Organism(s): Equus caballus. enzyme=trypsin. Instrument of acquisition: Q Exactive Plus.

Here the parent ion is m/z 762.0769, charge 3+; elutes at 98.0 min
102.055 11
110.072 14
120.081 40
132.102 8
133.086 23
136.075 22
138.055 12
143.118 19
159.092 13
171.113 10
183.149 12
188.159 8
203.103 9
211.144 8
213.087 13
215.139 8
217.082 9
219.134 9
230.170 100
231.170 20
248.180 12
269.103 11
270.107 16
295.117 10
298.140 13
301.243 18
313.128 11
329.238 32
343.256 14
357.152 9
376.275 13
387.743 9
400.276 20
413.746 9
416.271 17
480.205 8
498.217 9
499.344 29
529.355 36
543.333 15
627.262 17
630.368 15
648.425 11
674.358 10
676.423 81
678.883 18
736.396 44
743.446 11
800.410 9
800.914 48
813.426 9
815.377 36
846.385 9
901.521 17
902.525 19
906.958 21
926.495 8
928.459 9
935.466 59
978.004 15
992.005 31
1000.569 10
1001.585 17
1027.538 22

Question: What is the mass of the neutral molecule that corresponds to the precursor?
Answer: Applying (m/z − 1.00728) × 3 yields 2283.209 Da.

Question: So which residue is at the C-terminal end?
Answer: Leucine or isoleucine [L/I].

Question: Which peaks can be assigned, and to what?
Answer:
| m/z | ion |
|---|---|
| 230.170 | whole tag |
| 935.466 | b13^2 |
| 800.914 | b10^2 |
| 736.396 | b9^2 |
| 815.377 | b5 |
| 992.005 | b14^2 |
| 1027.538 | b15^2 |
| 136.075 | imm(Y) |
| 906.958 | b12^2 |
| 231.170 | y2 |
| 678.883 | b8^2 |
| 270.107 | int. PDG |
| 102.055 | imm(E) |
| 928.459 | b6 |
| 813.426 | y8 |
| 132.102 | y1 |

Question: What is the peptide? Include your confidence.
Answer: [+229.1629]-YGSYDIAK[+229.1629]DEPDGLAVL (confidence 99%)

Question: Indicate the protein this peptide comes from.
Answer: Carbonic anhydrase (CA6, B7X749), residues 144 to 160.